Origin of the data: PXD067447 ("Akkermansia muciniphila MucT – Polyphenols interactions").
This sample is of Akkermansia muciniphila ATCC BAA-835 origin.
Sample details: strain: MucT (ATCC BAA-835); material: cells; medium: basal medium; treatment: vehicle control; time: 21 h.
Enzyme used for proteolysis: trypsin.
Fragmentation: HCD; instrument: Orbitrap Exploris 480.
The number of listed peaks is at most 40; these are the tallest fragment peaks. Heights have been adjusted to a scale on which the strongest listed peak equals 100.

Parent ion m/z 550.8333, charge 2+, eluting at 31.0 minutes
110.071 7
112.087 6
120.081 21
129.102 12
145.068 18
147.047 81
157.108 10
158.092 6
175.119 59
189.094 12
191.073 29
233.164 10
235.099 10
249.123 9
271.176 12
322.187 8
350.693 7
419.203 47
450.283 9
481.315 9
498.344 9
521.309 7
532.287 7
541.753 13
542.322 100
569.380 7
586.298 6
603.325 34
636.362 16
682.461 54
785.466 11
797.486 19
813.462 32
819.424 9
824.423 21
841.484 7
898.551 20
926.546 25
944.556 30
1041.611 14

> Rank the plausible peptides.
RFDLAPILR
Certainty: 99%

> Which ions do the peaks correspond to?
112.09 [immonium R-NH3], 120.08 [immonium F], 157.11 [y1-H2O], 158.09 [y1-NH3], 175.12 [y1], 271.18 [y2-NH3], 350.69 [b6 2+], 419.20 [b3], 481.32 [y4-NH3], 498.34 [y4], 532.29 [b4], 542.32 [precursor-NH3 2+], 569.38 [y5], 586.30 [b5-NH3], 603.33 [b5], 682.46 [y6], 785.47 [a7], 797.49 [y7], 813.46 [b7], 898.55 [a8], 926.55 [b8], 944.56 [y8]

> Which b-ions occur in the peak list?
b3, b4, b5, b6, b7 and b8.